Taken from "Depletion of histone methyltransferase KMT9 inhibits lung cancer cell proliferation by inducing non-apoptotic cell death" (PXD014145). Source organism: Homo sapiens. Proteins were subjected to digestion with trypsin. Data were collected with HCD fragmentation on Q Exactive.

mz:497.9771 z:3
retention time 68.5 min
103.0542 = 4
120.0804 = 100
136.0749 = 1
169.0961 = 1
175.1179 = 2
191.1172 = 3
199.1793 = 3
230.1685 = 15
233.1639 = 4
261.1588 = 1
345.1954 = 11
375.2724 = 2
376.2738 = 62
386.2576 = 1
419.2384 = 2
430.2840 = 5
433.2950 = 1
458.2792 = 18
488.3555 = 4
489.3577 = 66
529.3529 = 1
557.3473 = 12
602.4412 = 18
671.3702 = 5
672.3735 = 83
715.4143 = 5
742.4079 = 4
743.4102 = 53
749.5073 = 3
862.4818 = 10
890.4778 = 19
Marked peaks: 376.27 = y1 +K[TMT6plex]; 489.36 = y2 +L; 602.44 = y3 +L; 749.51 = y4 +F; 345.20 = b1 +[TMT6plex]-D; 458.28 = b2 +L; 557.35 = b3 +V; 672.37 = b4 +D; 743.41 = b5 +A; 890.48 = b6 +F; 430.28 = a2; 529.35 = a3; 715.41 = a5; 862.48 = a6; 233.16 = int FL-CO; 261.16 = int FL; 120.08 = imm. F; 230.17 = whole tag
Sequence: [TMT6plex]-DLVDAFLLK[TMT6plex]
Assignment confidence: 99%
Modifications: a TMT 6/10/11-plex tag on the N-terminus and a TMT 6/10/11-plex tag on K9; Chemical formula: C65[13C]8H120N12[15N]2O18; Calculated mass: 1490.9114 Da; Mass error: -1.3 ppm; Share of listed intensity explained: 94%; Bond coverage: 8 of 8; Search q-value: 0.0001; Protein: Cytochrome P450 2S1 (CYP2S1, Q96SQ9); Observed mass: 1490.909 Da; Residues the ladder does not order: none